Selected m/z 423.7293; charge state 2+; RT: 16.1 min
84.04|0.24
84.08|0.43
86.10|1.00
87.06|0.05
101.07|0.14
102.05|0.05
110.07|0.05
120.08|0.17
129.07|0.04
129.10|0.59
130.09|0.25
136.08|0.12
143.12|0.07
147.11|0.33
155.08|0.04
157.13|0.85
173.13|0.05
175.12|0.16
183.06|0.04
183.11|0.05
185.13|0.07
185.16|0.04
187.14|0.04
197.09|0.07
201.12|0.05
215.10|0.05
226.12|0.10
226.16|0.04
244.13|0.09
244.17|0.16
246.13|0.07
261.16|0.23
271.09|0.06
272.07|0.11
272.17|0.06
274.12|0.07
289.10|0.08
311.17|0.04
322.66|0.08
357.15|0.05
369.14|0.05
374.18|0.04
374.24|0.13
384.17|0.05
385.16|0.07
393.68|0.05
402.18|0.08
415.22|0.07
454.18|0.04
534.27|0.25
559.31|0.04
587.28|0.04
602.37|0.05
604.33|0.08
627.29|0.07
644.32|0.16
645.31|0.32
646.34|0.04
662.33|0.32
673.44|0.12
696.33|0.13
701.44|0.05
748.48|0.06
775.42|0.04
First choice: ALQC(+57.02)LNK (confidence 99%)
Share of listed intensity explained: 66%
Bonds covered: 6 of 6
Precursor neutral mass: 845.444 Da
Residues the ladder does not order: none
Identified fragments: Imm-Q-NH3 (84.04), Imm-K-NH3 (84.08), Imm-L/I (86.10), Imm-N (87.06), Imm-Q (101.07), y_1-H2O (129.10), y_1-NH3 (130.09), y_1 (147.11), a_2 (157.13), b_2 (185.13), y_2-NH3 (244.13), C(+57.02)L-CO internal (246.13), y_2 (261.16), C(+57.02)L internal (274.12), QC(+57.02) internal (289.10), y_3 (374.24), LQC(+57.02) internal (402.18), parent-NH3++ (415.22), y_4 (534.27), y_5-NH3 (645.31), y_5 (662.33), y_6 (775.42)

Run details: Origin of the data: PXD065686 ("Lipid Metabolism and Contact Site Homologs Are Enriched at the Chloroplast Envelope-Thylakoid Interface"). The sample was obtained from Lathyrus oleraceus. The sample: material: chloroplast membrane fraction; extract: sucrose gradient membrane fraction, in-gel tryptic digest. Proteins were cut into peptides with trypsin. Analysis was carried out on Orbitrap Eclipse.